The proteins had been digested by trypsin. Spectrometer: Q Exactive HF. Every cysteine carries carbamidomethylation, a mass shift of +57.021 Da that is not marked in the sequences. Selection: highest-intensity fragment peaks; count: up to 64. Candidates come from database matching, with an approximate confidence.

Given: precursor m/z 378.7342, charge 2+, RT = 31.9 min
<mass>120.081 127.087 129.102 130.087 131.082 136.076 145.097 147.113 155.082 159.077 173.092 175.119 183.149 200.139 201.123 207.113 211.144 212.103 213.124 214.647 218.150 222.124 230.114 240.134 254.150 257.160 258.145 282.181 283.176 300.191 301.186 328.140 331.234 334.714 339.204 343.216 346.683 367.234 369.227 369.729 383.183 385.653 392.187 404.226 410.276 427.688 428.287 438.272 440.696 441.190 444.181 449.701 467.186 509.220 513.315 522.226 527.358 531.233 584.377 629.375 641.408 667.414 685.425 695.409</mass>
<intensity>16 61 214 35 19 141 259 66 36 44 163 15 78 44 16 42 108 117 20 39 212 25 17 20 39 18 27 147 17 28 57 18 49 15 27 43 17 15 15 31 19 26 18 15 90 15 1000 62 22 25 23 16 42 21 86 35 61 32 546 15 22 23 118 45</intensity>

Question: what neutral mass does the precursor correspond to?
Result 755.454 Da; calc: (m/z − 1.00728) × 2.

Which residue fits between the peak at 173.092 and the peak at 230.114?
The spacing of 57.022 matches glycine (G), whose residue mass is 57.021.

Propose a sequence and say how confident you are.
ATGVPLAK
Match probability: 0.99

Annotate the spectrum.
129.10 y1-H2O
130.09 y1-NH3
131.08 internal TG-CO
145.10 a2
147.11 y1
155.08 b2-H2O
159.08 internal TG
173.09 b2
183.15 internal PL-CO
200.14 y2-H2O
201.12 y2-NH3
211.14 internal PL
212.10 b3-H2O
214.65 y4++
218.15 y2
230.11 b3
240.13 internal TGV-H2O
254.15 internal GVP
258.15 internal TGV
282.18 internal PLA
331.23 y3
343.22 y7++
367.23 internal GVPL
369.73 p-H2O++
410.28 y4-H2O
428.29 y4
527.36 y5
584.38 y6
667.41 y7-H2O
685.43 y7

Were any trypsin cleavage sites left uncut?
Zero missed sites.

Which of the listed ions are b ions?
b2 and b3.

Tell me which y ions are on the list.
y1, y2, y3, y4, y5, y6 and y7.

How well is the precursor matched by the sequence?
We calculate m/z 378.7343, so the error is -0.4 ppm.